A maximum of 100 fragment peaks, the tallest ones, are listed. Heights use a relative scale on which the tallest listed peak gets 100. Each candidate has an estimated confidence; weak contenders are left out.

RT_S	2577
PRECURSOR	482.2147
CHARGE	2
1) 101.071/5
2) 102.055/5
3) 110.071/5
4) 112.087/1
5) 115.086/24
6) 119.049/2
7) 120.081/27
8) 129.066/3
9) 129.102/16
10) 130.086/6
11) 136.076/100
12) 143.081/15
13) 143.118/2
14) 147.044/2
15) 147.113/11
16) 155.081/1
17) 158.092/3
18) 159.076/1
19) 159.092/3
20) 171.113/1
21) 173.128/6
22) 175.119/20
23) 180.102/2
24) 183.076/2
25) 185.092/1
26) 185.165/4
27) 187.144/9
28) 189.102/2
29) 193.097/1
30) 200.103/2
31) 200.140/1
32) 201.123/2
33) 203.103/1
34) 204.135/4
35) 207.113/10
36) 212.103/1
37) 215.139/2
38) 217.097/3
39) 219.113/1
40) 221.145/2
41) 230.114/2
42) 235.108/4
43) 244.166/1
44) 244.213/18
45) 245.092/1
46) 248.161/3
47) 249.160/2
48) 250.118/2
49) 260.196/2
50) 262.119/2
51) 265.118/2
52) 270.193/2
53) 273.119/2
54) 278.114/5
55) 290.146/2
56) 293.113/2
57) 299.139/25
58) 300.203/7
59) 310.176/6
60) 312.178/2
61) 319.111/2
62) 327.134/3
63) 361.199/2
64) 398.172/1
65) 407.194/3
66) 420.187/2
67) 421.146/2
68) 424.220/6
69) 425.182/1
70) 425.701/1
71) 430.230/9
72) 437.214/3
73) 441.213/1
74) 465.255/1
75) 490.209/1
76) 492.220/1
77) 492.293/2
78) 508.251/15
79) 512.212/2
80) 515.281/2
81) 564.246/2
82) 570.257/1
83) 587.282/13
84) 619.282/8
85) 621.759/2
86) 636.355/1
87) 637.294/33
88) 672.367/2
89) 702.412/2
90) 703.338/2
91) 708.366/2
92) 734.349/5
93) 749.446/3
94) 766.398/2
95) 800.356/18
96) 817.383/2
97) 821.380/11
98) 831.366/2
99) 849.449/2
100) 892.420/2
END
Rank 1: YYEAFDR - confident
Modified residues: none
Chemical formula: C45H58N10O14
Calculated mass: 962.4134 Da
Precursor mass error: +1.5 ppm
Intensity explained: 47%
Protein's organism: Entamoeba histolytica
Precursor neutral mass: 962.415 Da
Order taken from the database: none
Assigned peaks:
* 102.055 = immonium E
* 112.087 = immonium R-NH3
* 120.081 = immonium F
* 136.076 = immonium Y
* 158.092 = y1-NH3
* 175.119 = y1
* 219.113 = AF internal
* 265.118 = YE-CO internal
* 273.119 = y2-NH3
* 290.146 = y2
* 293.113 = YE internal
* 299.139 = a2
* 327.134 = b2
* 420.187 = y3-NH3
* 437.214 = y3
* 508.251 = y4
* 619.282 = y5-H2O
* 637.294 = y5
* 800.356 = y6

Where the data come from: Origin (species): Entamoeba histolytica HM-1:IMSS. Experimental condition: strain: HM-1:IMSS; material: trophozoites; genotype: empty vector (pEhEx-HA mock); treatment: DSP crosslinking; medium: BIS medium; extract: anti-HA co-immunoprecipitation eluate. Cleaved with trypsin. MS instrument: Orbitrap Fusion Lumos.